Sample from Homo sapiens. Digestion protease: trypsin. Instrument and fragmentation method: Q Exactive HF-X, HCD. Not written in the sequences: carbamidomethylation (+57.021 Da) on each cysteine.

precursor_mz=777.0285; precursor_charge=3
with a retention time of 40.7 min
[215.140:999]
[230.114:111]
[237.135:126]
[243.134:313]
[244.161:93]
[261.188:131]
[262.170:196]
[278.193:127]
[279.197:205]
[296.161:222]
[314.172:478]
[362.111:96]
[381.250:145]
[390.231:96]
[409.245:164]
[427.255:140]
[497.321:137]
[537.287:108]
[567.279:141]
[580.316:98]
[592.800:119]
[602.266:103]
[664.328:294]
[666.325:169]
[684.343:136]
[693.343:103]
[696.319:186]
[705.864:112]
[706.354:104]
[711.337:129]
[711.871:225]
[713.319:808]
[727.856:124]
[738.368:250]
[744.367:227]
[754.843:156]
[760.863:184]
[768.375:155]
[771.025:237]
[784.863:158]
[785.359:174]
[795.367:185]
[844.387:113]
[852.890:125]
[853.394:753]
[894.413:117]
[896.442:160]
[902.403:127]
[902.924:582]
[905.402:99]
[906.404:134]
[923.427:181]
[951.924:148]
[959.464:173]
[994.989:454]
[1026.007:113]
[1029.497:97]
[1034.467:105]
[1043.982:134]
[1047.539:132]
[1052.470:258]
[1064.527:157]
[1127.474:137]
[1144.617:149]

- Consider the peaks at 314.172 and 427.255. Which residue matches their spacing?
  The residue mass of leucine or isoleucine (L/I) is 113.084, which matches the gap of 113.083.

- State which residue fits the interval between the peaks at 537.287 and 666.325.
  The step is 129.038; glutamate (E) has residue mass 129.043 and matches it.

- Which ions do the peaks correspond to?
  - 215.140: a2
- 853.394: y14-H3PO4 2+
- 902.924: y15-H3PO4 2+
- 314.172: b3
- 994.989: y17-H3PO4 2+
- 243.134: b2
- 1052.470: y8
- 771.025: prec-H2O 3+
- 744.367: prec-H3PO4 3+
- 296.161: b3-H2O
- 279.197: y2
- 262.170: y2-NH3
- 696.319: y17 3+
- 795.367: y6
- 923.427: y7
- 785.359: y13-H3PO4 2+ 13C
- 959.464: y16-H3PO4 2+
- 666.325: y5
- 409.245: b4-H2O
- 784.863: y13-H3PO4 2+
- 951.924: y15 2+
- 427.255: b4
- 1127.474: b10-H2O
- 1043.982: y17 2+
- 906.404: y7-NH3
- 261.188: y2-H2O
- 237.135: internal-VH
- 592.800: y9 2+
- 537.287: y4
- 1034.467: y8-H2O
- 390.231: y3-H2O

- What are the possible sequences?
  EIAIVHS(ph)DAEK(+4)EQEEEEQK(+4), 99%